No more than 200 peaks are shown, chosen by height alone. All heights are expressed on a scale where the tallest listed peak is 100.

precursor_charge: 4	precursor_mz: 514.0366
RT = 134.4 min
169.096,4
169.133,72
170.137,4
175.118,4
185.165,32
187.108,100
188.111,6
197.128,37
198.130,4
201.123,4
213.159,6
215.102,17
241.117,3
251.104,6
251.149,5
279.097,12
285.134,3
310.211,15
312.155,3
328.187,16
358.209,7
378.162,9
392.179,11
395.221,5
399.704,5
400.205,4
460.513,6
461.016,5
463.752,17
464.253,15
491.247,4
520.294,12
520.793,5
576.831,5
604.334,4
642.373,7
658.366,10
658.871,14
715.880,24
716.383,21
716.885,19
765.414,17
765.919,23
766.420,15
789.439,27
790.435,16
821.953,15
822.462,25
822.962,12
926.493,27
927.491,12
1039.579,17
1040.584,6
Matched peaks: y4 358.209 | y6 642.373 | y7 789.439 | y7(2+) 395.221 | y8 926.493 | y8(2+) 463.752 | y9 1039.579 | y9(2+) 520.294 | y10(2+) 576.831 | y11(2+) 658.366 | y12(2+) 715.880 | y13(2+) 765.414 | y14(2+) 821.953 | y16(4+) 460.513 | b2 215.102 | b3 312.155 | a2 187.108 | int VP-CO 169.133 | int VL-CO 185.165 | int VP 197.128 | int VL 213.159 | int DY-CO 251.104 | int LH 251.149 | int DY 279.097 | int HF 285.134 | int PVL 310.211 | int LVD 328.187 | int DYI 392.179 | int LVDY 491.247 | int VP-CO isotope 170.137 | a2 isotope 188.111 | int VP isotope 198.130 | y8(2+) isotope 464.253 | y9(2+) isotope 520.793 | y11(2+) isotope 658.871 | y12(2+) isotope 716.383 | y12(2+) 2nd isotope 716.885 | y13(2+) isotope 765.919 | y13(2+) 2nd isotope 766.420 | y7 isotope 790.435 | y14(2+) isotope 822.462 | y14(2+) 2nd isotope 822.962 | y8 isotope 927.491 | y9 isotope 1040.584
Putative IDs:
1) DVPVLVDYILHFQRPGGK, probability 99%
Modified residues: none
Chemical formula: C96H149N25O25
Calculated monoisotopic mass: 2052.1156 Da
Share of listed intensity explained: 95%
Bonds covered: 12 of 17
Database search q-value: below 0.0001
Taxon: Ruegeria pomeroyi
Observed mass: 2052.117 Da
Residues the ladder does not order: D1-V2, Q13-R14, P15-K18

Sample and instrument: Species listed for the study: Alteromonas macleodii and Ruegeria pomeroyi DSS-3. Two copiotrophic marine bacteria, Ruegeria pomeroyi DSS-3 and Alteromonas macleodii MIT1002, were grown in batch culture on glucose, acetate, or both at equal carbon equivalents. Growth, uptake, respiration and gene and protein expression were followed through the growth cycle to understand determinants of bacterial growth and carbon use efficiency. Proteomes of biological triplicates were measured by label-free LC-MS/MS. Sample conditions: strain: DSS-3; material: cells; medium: acetate. Digested with trypsin. Spectra were acquired on Orbitrap Fusion.